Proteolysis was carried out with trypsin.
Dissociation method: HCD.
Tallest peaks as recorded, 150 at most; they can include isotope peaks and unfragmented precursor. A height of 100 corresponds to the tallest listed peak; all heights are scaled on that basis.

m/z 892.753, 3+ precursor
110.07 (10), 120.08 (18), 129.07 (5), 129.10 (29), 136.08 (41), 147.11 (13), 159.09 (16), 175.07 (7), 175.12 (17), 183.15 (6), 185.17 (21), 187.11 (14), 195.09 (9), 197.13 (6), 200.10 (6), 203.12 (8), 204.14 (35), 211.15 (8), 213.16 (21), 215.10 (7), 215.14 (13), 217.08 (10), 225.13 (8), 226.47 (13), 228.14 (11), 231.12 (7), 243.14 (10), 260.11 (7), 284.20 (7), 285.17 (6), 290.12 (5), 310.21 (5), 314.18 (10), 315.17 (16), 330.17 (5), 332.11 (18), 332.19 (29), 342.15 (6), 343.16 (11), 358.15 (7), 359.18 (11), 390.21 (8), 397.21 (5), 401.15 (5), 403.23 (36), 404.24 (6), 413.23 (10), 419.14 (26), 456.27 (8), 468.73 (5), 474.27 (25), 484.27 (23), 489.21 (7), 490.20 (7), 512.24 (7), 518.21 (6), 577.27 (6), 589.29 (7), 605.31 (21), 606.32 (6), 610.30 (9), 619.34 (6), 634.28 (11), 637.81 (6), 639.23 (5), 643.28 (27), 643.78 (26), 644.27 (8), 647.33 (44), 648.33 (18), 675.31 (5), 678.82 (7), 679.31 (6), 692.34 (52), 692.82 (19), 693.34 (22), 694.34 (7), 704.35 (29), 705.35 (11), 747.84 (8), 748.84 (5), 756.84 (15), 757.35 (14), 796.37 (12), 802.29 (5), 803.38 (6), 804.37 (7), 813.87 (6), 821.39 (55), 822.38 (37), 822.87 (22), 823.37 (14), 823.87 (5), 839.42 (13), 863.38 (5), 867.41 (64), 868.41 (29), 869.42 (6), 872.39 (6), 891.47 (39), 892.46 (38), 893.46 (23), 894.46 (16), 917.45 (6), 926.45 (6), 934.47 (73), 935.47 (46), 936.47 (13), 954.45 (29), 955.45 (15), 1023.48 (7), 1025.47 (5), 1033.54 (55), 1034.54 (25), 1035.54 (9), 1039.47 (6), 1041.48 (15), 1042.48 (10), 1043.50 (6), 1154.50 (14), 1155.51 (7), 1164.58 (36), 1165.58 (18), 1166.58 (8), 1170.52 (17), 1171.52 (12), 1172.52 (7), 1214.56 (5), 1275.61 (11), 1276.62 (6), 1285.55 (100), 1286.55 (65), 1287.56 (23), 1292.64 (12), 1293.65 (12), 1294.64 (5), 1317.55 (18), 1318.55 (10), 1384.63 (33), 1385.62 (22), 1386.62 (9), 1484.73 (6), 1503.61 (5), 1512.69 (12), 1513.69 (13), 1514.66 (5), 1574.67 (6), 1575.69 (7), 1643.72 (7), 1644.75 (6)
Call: RQQAYGYSSEDVQMVIESMAAQGK
Certainty: 0.99
Modified residues: none | Intensity explained: 78% | Bond coverage: 22 of 23 | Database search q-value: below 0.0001 | Residues whose order the peaks leave open: R1-Q2
Ion assignments: b11+ (1285.55), y9+ (934.47), b11+ isotope (1286.55), b7+ (867.41), y10+ (1033.54), y8+ (821.39), y7+ (692.34), y9+ isotope (935.47), b5+ (647.33), immonium Y (136.08), b14++ (822.38), y11+ (1164.58), y4+ (403.23), y2+ (204.14), b12+ (1384.63), y1-H2O+ (129.10), b6+ (704.35), b8+ (954.45), y3+ (332.19), b7+ isotope (868.41), b11++ (643.28), b11++ isotope (643.78), int(SSED) (419.14), y5+ (474.27), y10+ isotope (1034.54), b11+ 2nd isotope (1287.56), b4+ (484.27), y7+ isotope (693.34), b12+ isotope (1385.62), int(VI-CO) (185.17), y6+ (605.31), int(VI) (213.16), b12++ (692.82), y11+ isotope (1165.58), int(SED) (332.11), b5+ isotope (648.33), b10+ (1170.52), y3-NH3+ (315.17), b13++ (756.84), b8+ isotope (955.45), b9+ (1041.48), b13++ isotope (757.35), y2-NH3+ (187.11), int(IE-CO) (215.14), y9+ 2nd isotope (936.47), y1+ (147.11), a7+ (839.42), b13+ isotope (1513.69), y12+ (1292.64), b13+ (1512.69), b10+ isotope (1171.52), y12+ isotope (1293.65), b11-H2O++ (634.28), int(VQ) (228.14), b6+ isotope (705.35), int(DVQ) (343.16), int(VQM) (359.18), y12-NH3+ (1275.61), int(IE) (243.14), y3-H2O+ (314.18), int(SE) (217.08), b9+ isotope (1042.48), b3+ (413.23), b12+ 2nd isotope (1386.62), y10+ 2nd isotope (1035.54), y11+ 2nd isotope (1166.58), int(MV-CO) (203.12), b13-H2O++ (747.84), a4+ (456.27), int(IE-H2O) (225.13), int(DV) (215.10), b14+ (1643.72), y7+ 2nd isotope (694.34), int(SS) (175.07), b9-H2O++ (512.24), b9-H2O+ (1023.48), y8-NH3+ (804.37), b10+ 2nd isotope (1172.52), int(MV) (231.12), int(QM) (260.11), b7+ 2nd isotope (869.42), y4+ isotope (404.24), y12-NH3+ isotope (1276.62), a8+ (926.45), y9-NH3+ (917.45), b2+ (285.17), y6+ isotope (606.32), int(QA) (200.10), y12-H2O++ (637.81), y8-H2O+ (803.38), b9+ 2nd isotope (1043.50), int(SMA) (290.12), b8-H2O++ (468.73), y7-NH3+ (675.31), int(IES) (330.17), b15-NH3++ (863.38)